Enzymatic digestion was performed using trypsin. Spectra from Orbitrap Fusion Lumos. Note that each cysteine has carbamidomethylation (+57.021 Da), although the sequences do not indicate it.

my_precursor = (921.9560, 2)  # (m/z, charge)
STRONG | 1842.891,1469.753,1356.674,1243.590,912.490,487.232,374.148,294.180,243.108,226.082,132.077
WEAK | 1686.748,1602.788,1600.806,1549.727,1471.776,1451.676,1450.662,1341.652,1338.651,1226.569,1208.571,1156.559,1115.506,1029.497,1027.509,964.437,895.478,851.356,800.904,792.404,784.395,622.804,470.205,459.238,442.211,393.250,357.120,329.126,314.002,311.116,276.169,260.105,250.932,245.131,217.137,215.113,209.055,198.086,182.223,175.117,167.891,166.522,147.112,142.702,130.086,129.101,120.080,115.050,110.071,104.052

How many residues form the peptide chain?
15 residues long.

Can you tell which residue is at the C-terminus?
It is lysine (K).

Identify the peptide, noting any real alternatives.
NQMLISEDSRFEVFK
Certainty: near certain, 99%
Other possibilities: none

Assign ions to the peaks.
147.11: y1; 294.18: y2; 393.25: y3; 912.49: y7; 1027.51: y8; 1156.56: y9; 1243.59: y10; 1356.67: y11; 1469.75: y12; 1600.81: y13; 800.90: y13²⁺; 243.11: b2; 374.15: b3; 487.23: b4; 1450.66: b12; 1549.73: b13; 129.10: y1-H2O; 130.09: y1-NH3; 276.17: y2-H2O; 1226.57: y10-NH3; 226.08: b2-NH3; 357.12: b3-NH3; 470.21: b4-NH3; 215.11: a2; 459.24: a4; 1842.89: precursor; 217.14: int(ML-CO); 245.13: int(ML); 260.11: int(QM); 104.05: imm(M); 120.08: imm(F)

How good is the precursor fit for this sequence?
Referenced to the computed m/z of 921.9564, the error is -0.4 ppm.